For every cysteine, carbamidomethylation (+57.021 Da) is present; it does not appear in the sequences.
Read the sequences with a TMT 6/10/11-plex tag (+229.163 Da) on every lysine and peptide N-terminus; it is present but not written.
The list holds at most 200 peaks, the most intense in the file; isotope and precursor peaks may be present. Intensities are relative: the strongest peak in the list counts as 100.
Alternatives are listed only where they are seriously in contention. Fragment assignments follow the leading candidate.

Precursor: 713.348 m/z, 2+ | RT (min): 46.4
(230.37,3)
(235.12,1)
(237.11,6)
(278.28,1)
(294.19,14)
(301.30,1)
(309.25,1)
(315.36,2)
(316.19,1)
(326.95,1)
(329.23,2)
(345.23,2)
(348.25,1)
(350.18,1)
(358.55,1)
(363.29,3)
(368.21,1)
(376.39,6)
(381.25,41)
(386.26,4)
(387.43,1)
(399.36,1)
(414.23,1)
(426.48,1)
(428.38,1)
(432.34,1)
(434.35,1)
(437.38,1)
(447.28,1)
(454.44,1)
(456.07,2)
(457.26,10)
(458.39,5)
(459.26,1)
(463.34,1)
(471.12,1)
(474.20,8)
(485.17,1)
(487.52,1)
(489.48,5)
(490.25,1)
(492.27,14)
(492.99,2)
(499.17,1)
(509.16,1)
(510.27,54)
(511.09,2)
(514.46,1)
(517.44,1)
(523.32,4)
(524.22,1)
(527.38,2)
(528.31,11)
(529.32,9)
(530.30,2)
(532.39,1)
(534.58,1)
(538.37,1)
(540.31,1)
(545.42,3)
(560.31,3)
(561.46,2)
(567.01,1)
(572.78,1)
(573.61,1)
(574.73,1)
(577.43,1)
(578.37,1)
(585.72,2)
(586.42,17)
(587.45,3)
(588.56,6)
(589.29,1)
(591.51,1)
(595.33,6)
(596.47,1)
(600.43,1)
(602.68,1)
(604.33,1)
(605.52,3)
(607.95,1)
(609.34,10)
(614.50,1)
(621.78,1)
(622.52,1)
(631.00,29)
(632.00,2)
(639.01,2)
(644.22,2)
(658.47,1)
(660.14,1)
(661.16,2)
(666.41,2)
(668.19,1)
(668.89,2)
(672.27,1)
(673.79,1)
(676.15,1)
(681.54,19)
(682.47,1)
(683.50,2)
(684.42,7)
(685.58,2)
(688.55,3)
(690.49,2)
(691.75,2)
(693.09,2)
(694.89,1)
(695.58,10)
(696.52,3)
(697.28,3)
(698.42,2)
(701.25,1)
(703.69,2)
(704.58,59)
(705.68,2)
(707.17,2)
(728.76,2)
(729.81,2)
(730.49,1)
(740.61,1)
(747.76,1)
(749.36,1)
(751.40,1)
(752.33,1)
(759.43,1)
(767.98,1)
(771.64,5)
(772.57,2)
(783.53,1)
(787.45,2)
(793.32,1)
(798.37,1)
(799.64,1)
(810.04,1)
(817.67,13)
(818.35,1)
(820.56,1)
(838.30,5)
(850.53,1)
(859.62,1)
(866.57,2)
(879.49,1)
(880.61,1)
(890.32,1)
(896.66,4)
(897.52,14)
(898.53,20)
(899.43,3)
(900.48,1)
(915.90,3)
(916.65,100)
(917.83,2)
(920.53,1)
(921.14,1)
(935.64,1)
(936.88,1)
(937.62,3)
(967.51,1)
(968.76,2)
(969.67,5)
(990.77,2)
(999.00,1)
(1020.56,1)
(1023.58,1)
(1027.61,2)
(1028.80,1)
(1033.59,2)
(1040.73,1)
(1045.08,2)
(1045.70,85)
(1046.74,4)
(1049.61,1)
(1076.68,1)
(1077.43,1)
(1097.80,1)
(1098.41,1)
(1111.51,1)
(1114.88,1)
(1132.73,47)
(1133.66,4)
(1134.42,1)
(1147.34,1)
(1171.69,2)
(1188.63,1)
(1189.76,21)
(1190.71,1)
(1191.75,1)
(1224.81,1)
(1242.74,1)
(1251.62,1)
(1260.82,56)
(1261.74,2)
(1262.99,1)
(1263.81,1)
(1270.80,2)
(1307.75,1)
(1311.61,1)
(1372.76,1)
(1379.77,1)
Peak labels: 237.11 -> y2 +AM[Oxidation]; 294.19 -> y3 +G; 381.25 -> y4 +S; 510.27 -> y5 +E; 609.34 -> y6 +V; 937.62 -> y9 +VQT; 489.48 -> b2 +VC; 588.56 -> b3 +V; 817.67 -> b5 +QT; 916.65 -> b6 +V; 1045.70 -> b7 +E; 1132.73 -> b8 +S; 1189.76 -> b9 +G; 1260.82 -> b10 +A; 363.29 -> y4-H2O; 492.27 -> y5-H2O; 898.53 -> b6-H2O; 688.55 -> a4; 704.58 -> prec-H2O 2+; 511.09 -> y5 isotope; 899.43 -> b6-H2O isotope; 917.83 -> b6 isotope; 1046.74 -> b7 isotope; 1133.66 -> b8 isotope; 1190.71 -> b9 isotope; 1261.74 -> b10 isotope
Candidate: VCVQTVESGAM[Oxidation], 0.99
Modifications: oxidation on M11; Molecular formula: C55[13C]4H101N14[15N]O21S2; Monoisotopic mass: 1424.6842 Da; Share of listed intensity explained: 62%; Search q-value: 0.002; Cleavage: one end was not made by the enzyme; Order not fixed by the main ion series: V1-C2, Q4-T5

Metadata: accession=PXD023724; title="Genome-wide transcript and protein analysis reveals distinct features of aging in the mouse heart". The sample was prepared from Mus musculus. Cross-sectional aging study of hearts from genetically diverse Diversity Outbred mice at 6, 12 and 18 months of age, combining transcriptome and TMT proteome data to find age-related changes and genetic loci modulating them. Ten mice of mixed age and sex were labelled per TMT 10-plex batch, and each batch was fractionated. Recorded for this sample: strain: Diversity Outbred; material: heart; mixed in run: 10 mice of ages 6, 12 and 18 months, both sexes. Protease: trypsin. Spectra were recorded on Orbitrap Fusion using CID fragmentation. Expect fragment mass errors of up to 0.5 m/z.